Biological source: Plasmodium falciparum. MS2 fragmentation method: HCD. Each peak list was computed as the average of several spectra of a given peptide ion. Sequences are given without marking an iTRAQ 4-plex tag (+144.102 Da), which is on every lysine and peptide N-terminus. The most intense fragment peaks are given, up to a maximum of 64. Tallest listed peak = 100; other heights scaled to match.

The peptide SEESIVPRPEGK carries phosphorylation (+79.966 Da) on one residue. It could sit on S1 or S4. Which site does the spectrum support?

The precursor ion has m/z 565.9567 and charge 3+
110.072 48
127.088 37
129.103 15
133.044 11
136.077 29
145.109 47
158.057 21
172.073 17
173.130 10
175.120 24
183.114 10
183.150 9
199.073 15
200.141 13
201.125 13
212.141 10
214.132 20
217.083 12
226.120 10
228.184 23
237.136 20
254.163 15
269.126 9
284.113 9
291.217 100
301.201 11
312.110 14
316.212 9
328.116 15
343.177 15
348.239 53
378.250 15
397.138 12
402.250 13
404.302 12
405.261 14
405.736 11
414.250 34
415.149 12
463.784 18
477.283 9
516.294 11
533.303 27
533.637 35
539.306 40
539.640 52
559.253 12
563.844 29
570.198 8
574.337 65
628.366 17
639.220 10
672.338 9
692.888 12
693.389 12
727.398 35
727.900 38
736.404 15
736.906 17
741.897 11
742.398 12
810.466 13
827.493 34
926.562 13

Result: site S1, S[+79.9663]EESIVPRPEGK. A fit to b1 at 312.110, y9(2+) at 563.844 and y10(2+) at 628.366 is obtained with S1 and not with S4.

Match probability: 99%
Fragment matches: 291.217 (y1), 574.337 (y4), 348.239 (y2), 145.109 (intact tag), 533.637 (prec-H3PO4(3+) 13C), 827.493 (y6), 414.250 (y6(2+)), 563.844 (y9(2+)), 533.303 (prec-H3PO4(3+)), 463.784 (y7(2+)), 628.366 (y10(2+)), 343.177 (b2-H3PO4), 312.110 (b1), 810.466 (y6-NH3), 926.562 (y7), 559.253 (b4-H3PO4), 693.389 (y11(2+) 13C), 692.888 (y11(2+)), 405.736 (y6-NH3(2+)), 639.220 (b4-H2O), 672.338 (b5-H3PO4), 477.283 (y3), 284.113 (a1), 570.198 (b3)